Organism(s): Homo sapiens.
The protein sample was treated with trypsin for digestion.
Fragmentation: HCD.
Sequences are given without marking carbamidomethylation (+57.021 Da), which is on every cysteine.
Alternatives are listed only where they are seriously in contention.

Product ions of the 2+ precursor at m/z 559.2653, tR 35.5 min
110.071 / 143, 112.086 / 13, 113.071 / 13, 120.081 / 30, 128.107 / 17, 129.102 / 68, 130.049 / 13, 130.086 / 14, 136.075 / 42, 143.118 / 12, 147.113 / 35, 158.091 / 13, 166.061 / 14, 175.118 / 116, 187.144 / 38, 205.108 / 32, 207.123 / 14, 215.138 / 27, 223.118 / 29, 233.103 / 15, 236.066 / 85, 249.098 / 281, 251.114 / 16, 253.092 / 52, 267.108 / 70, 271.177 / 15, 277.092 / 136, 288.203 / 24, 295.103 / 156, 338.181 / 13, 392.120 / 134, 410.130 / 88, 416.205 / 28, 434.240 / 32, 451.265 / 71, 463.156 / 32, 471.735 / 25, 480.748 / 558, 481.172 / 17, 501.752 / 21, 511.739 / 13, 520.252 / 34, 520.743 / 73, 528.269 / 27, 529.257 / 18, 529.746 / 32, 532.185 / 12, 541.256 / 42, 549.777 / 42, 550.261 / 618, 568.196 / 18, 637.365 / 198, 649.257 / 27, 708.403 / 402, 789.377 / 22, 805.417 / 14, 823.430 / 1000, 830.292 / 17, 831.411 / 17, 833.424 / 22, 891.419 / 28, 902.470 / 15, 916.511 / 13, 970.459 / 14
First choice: (+42.01)-DHDASVYLR
Confidence: 0.99
Lower-ranked matches: nothing close
Elemental formula: C48H72N14O17; Calculated mass: 1116.5200 Da; Explained intensity: 76%; Bonds covered: 8 of 8; Order taken from the database: none
Ion assignments:
y1+	175.12
y2+	288.20
y3+	451.27
y5+	637.37
y6+	708.40
y7+	823.43
y8++	480.75
b2+	295.10
b3+	410.13
b4+	481.17
b5+	568.20
y1-NH3+	158.09
y2-NH3+	271.18
y3-NH3+	434.24
y7-H2O+	805.42
b2-H2O+	277.09
b3-H2O+	392.12
b4-H2O+	463.16
b6-H2O+	649.26
a1+	130.05
a2+	267.11
precursor-H2O++	550.26
HD internal	253.09
imm H	110.07
imm R-NH3	112.09
imm Y	136.08